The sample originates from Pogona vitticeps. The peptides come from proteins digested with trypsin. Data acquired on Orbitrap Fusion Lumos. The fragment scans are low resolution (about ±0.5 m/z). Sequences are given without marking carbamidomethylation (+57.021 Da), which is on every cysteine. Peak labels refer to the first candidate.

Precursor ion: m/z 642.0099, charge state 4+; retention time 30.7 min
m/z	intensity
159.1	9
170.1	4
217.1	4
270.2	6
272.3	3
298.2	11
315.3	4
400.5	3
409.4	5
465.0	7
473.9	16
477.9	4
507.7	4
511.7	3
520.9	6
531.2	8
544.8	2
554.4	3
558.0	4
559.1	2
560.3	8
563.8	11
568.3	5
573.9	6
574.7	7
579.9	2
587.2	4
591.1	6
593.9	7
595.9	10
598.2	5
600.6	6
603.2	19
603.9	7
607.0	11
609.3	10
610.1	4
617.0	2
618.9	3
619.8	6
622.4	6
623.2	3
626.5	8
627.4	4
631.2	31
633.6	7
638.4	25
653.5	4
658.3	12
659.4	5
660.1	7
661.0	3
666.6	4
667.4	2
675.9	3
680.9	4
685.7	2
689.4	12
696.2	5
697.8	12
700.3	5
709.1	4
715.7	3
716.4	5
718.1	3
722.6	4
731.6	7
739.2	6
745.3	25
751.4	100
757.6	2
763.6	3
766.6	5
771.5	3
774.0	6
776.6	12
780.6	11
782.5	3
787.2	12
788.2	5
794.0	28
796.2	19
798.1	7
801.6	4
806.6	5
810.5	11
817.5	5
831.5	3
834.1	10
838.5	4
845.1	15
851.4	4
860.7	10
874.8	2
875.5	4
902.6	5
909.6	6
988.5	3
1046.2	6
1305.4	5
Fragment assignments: 272.3 (y2 +PR), 560.3 (y4 +CK), 689.4 (y5 +E), 817.5 (y6 +K), 473.9 (y7^2 +E), 603.2 (y10^2 +GSD), 776.6 (y13^2 +CAD), 834.1 (y14^2 +D), 902.6 (y15^2 +H), 988.5 (y17^2 +GD), 697.8 (y18^3 +D), 751.4 (y19^3 +C), 794.0 (y20^3 +K), 315.3 (b2 +WK), 680.9 (b11^2), 810.5 (b14^2 +GSD), 874.8 (b15^2 +E), 298.2 (b2-NH3), 745.3 (b6-NH3 or y19-H2O^3), 159.1 (imm W)
Best match: WKCDGDHDCADGSDEKECKPR [0.99]
Formula: C101H153N33O40S3
Calculated mass: 2564.0115 Da
Explained intensity: 38%
Cleavages seen: 13 of 20
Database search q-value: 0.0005
From protein: Prolow-density lipoprotein receptor-related protein 1 isoform X1 (LRP1, A0A6J0SDP0)
Position in protein: 3664-3684
Organism: Pogona vitticeps
Neutral mass: 2564.010 Da
Residues whose order the peaks leave open: G5-D6, C9-D11, G12-D14, C18-K19, P20-R21